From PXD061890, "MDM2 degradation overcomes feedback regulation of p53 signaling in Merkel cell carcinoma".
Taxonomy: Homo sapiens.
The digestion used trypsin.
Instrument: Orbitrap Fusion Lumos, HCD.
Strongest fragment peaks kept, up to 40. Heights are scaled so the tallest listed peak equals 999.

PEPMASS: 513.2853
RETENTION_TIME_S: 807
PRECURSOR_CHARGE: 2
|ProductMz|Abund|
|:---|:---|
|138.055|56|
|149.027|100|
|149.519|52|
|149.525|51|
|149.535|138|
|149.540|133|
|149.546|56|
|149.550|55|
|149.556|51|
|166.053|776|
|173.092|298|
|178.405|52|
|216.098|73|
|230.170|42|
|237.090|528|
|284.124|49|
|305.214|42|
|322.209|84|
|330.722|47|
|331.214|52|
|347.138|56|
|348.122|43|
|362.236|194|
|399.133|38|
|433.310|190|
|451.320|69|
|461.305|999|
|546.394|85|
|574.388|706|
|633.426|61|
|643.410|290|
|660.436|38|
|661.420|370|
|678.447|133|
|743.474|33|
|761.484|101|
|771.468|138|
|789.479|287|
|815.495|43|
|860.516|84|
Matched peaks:
- y1, 166.053
- y2-64, 173.092
- internal-SQ, 216.098
- y2, 237.090
- tag ion, 305.214
- y3-18, 347.138
- y3-17, 348.122
- b1, 362.236
- a2, 433.310
- b2, 461.305
- a3, 546.394
- b3, 574.388
- a4, 633.426
- b4-18, 643.410
- b4, 661.420
- a5, 761.484
- b5-18, 771.468
- b5, 789.479
- b6, 860.516
Likeliest peptide: [+304.2071]-GVLSQAM[+15.9949] (0.99)
Mods: a TMTpro tag on the N-terminus and oxidation on M7; Molecular formula: C37[13C]7H77N9[15N]2O14S; Monoisotopic mass: 1024.5548 Da; Matched intensity: 80%; Bonds covered: 6 of 6; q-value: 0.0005; Organism: Homo sapiens; Neutral mass: 1024.556 Da